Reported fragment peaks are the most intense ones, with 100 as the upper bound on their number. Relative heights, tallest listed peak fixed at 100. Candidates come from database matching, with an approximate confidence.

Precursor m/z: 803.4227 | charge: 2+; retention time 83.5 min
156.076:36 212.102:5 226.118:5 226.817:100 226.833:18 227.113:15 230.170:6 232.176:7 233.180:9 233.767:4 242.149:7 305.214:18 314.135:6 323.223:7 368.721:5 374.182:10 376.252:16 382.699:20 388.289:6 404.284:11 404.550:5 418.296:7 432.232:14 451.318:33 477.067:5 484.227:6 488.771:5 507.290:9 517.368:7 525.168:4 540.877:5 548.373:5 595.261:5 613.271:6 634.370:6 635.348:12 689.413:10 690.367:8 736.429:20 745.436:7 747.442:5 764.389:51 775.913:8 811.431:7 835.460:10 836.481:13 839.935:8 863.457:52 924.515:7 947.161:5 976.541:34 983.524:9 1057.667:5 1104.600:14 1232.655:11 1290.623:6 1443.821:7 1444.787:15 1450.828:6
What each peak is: {"156.076": "y1+ +H", "227.113": "y2+ +A", "374.182": "y3+ +F", "376.252": "b1+ +(tmtpro)-A", "507.290": "b2+ +M", "635.348": "b3+ +Q", "764.389": "b4+ +E", "863.457": "b5+ +V", "976.541": "b6+ +L", "1104.600": "b7+ +Q", "1232.655": "b8+ +Q", "484.227": "y4-H2O+", "613.271": "y5-NH3+", "835.460": "a5+", "305.214": "tag ion"}
Match: (tmtpro)-AMQEVLQQFAH (confident)
Formula: C65[13C]7H113N17[15N]2O20S | Calculated mass: 1604.8306 Da | Precursor mass error: +0.2 ppm | Cleavages seen: 10 of 10 | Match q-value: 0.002 | Observed mass: 1604.831 Da | Peptide ends: one end was not made by the enzyme

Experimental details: Peptides were produced with trypsin as the protease. The instrument was Orbitrap Fusion Lumos.